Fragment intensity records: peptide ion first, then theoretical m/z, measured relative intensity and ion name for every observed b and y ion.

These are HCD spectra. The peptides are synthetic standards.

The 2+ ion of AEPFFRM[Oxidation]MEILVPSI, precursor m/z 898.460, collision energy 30
132.102: 1 = y1
201.087: 4 = b2
219.134: 12 = y2
316.187: 100 = y3
415.255: 7 = y4
578.252: 11 = b9(2+)
634.794: 17 = b10(2+)
691.336: 4 = b11(2+)
1155.496: 10 = b9
1268.580: 11 = b10
1381.664: 12 = b11
1480.733: 35 = b12

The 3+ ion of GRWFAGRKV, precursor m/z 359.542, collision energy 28
118.086: 34 = y1
200.608: 3 = b3(2+)
214.130: 43 = b2
230.156: 4 = y4(2+)
246.181: 5 = y2
265.674: 11 = y5(2+)
339.208: 4 = y6(2+)
400.209: 34 = b3
402.282: 3 = y3
416.222: 5 = b7(2+)
459.304: 94 = y4
480.270: 16 = b8(2+)
530.341: 100 = y5
547.278: 50 = b4
677.409: 8 = y6

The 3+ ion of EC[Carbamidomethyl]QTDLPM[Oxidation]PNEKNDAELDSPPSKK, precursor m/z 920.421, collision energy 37
147.113: 6 = y1
275.208: 13 = y2
290.081: 29 = b2
362.240: 8 = y3
418.139: 6 = b3
459.293: 26 = y4
556.345: 100 = y5
643.377: 76 = y6
714.870: 6 = y13(2+)
758.404: 16 = y7
836.413: 6 = y15(2+)
871.488: 17 = y8
884.939: 36 = y16(2+)
958.457: 7 = y17(2+)
1000.531: 10 = y9
1006.983: 13 = y18(2+)
1071.568: 26 = y10
1186.595: 12 = y11
1300.638: 18 = y12
1428.733: 6 = y13
1768.871: 11 = y16

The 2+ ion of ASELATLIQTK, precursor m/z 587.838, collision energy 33
147.113: 7 = y1
159.076: 25 = b2
248.160: 21 = y2
288.119: 45 = b3
301.697: 1 = y5(2+)
352.221: 1 = y6(2+)
376.219: 31 = y3
387.740: 1 = y7(2+)
401.203: 17 = b4
472.240: 4 = b5
489.303: 42 = y4
552.319: 1 = y10(2+)
573.288: 2 = b6
602.387: 28 = y5
703.435: 75 = y6
774.472: 100 = y7
799.456: 1 = b8
887.556: 37 = y8
1016.599: 11 = y9
1103.631: 2 = y10

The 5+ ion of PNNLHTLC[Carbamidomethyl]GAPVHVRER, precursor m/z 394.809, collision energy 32
175.119: 13 = y1
212.103: 5 = b2
232.802: 1 = y5(3+)
280.169: 2 = y4(2+)
288.648: 7 = b5(2+)
298.175: 10 = y7(3+)
304.162: 3 = y2
326.146: 4 = b3
339.172: 17 = b6(2+)
348.699: 25 = y5(2+)
395.714: 7 = b7(2+)
398.233: 21 = y6(2+)
439.230: 4 = b4
446.759: 100 = y7(2+)
460.263: 2 = y3
471.235: 1 = b13(3+)
475.729: 2 = b8(2+)
482.278: 3 = y8(2+)
504.240: 3 = b9(2+)
510.789: 6 = y9(2+)
559.331: 3 = y4
576.289: 4 = b5
590.804: 3 = y10(2+)
647.346: 1 = y11(2+)
677.337: 3 = b6
696.390: 3 = y5
697.870: 1 = y12(2+)
795.458: 1 = y6

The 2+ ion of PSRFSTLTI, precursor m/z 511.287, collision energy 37
132.102: 56 = y1
185.092: 2 = b2
233.150: 75 = y2
244.634: 2 = b4(2+)
288.150: 6 = b5(2+)
338.674: 10 = b6(2+)
341.193: 16 = b3
395.216: 3 = b7(2+)
445.740: 3 = b8(2+)
488.262: 6 = b4
575.294: 15 = b5
676.341: 100 = b6
789.425: 77 = b7
890.473: 17 = b8
924.515: 8 = y8

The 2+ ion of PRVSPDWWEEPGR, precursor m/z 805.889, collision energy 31
175.119: 22 = y1
254.161: 22 = b2
329.193: 88 = y3
353.230: 3 = b3
440.262: 4 = b4
458.236: 28 = y4
512.754: 1 = b8(2+)
577.275: 2 = b9(2+)
586.262: 1 = y9(2+)
587.278: 5 = y5
652.341: 100 = b6
757.363: 4 = y12(2+)
773.358: 18 = y6
838.421: 7 = b7
959.437: 75 = y7
1024.500: 4 = b8
1074.464: 2 = y8
1153.542: 19 = b9
1171.517: 13 = y9
1258.549: 10 = y10
1282.585: 43 = b10
1357.617: 15 = y11
1436.659: 5 = b12

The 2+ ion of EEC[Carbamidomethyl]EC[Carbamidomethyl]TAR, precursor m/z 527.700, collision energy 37
175.119: 35 = y1
246.156: 36 = y2
259.092: 5 = b2
347.204: 46 = y3
398.657: 7 = y6(2+)
507.234: 100 = y4
636.277: 95 = y5
796.308: 92 = y6

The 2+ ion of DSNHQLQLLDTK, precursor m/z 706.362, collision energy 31
147.113: 23 = y1
203.066: 2 = b2
248.160: 100 = y2
317.109: 1 = b3
348.159: 1 = b6(2+)
363.187: 35 = y3
412.188: 6 = b7(2+)
454.168: 23 = b4
468.730: 5 = b8(2+)
476.271: 19 = y4
525.272: 1 = b9(2+)
548.311: 28 = y9(2+)
582.227: 39 = b5
582.786: 1 = b10(2+)
589.356: 16 = y5
605.333: 9 = y10(2+)
633.310: 2 = b11(2+)
648.849: 13 = y11(2+)
695.311: 29 = b6
717.414: 12 = y6
823.369: 35 = b7
830.498: 29 = y7
936.453: 29 = b8
958.557: 21 = y8
1049.537: 14 = b9
1095.616: 8 = y9
1164.564: 29 = b10
1209.659: 1 = y10
1265.612: 2 = b11

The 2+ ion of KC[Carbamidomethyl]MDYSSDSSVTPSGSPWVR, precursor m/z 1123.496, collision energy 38
175.119: 24 = y1
289.133: 21 = b2
535.200: 10 = b4
557.319: 27 = y4
698.264: 10 = b5
788.405: 7 = y7
885.458: 100 = y8
986.505: 40 = y9
1172.606: 13 = y11
1259.638: 45 = y12
1461.697: 9 = y14
1548.729: 11 = y15

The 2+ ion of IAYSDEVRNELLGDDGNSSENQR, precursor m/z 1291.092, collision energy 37
175.119: 32 = y1
185.128: 11 = b2
303.178: 12 = y2
348.192: 4 = b3
417.220: 30 = y3
435.224: 1 = b4
546.263: 5 = y4
550.251: 3 = b5
633.295: 8 = y5
679.293: 4 = b6
720.327: 8 = y6
778.362: 2 = b7
834.370: 3 = y7
891.391: 100 = y8
902.414: 2 = y16(2+)
934.463: 7 = b8
951.949: 13 = y17(2+)
1006.418: 42 = y9
1016.470: 18 = y18(2+)
1048.506: 3 = b9
1073.983: 1 = y19(2+)
1117.499: 2 = y20(2+)
1121.445: 4 = y10
1177.548: 11 = b10
1178.467: 16 = y11
1290.632: 5 = b11
1403.717: 4 = b12
1404.635: 11 = y13
1460.738: 2 = b13
1533.678: 3 = y14
1575.765: 17 = b14
1647.720: 3 = y15
1690.792: 16 = b15
1747.813: 1 = b16
1861.856: 1 = b17

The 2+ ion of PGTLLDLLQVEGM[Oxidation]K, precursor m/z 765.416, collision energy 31
147.113: 18 = y1
155.081: 36 = b2
256.129: 100 = b3
294.148: 7 = y2
351.170: 44 = y3
369.213: 84 = b4
480.212: 45 = y4
482.297: 51 = b5
579.281: 46 = y5
597.324: 60 = b6
707.339: 44 = y6
710.408: 26 = b7
820.423: 53 = y7
823.492: 17 = b8
933.507: 47 = y8
951.551: 13 = b9
1048.534: 87 = y9
1161.618: 62 = y10
1179.662: 8 = b11
1274.702: 12 = y11
1375.750: 7 = y12
1432.772: 12 = y13

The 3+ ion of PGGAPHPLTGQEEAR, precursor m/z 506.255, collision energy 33
155.081: 17 = b2
175.119: 13 = y1
212.103: 10 = b3
246.156: 27 = y2
259.130: 44 = b6(2+)
283.140: 26 = b4
307.656: 13 = b7(2+)
364.198: 14 = b8(2+)
380.193: 26 = b5
414.722: 2 = b9(2+)
443.233: 6 = b10(2+)
452.230: 3 = y8(2+)
500.757: 46 = y9(2+)
504.241: 10 = y4
507.262: 29 = b11(2+)
517.252: 59 = b6
569.286: 7 = y10(2+)
571.783: 3 = b12(2+)
617.812: 23 = y11(2+)
632.300: 6 = y5
681.842: 18 = y13(2+)
689.321: 37 = y6
710.352: 100 = y14(2+)
727.389: 3 = b8
790.369: 84 = y7
903.453: 23 = y8
1000.506: 77 = y9
1137.565: 3 = y10

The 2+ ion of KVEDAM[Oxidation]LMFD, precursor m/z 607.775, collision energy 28
134.045: 12 = y1
228.171: 2 = b2
281.113: 100 = y2
345.660: 14 = b6(2+)
357.213: 4 = b3
402.202: 23 = b7(2+)
412.154: 7 = y3
467.722: 7 = b8(2+)
472.240: 3 = b4
541.256: 2 = b9(2+)
543.277: 5 = b5
690.313: 29 = b6
803.397: 55 = b7
934.437: 74 = b8
1081.506: 3 = b9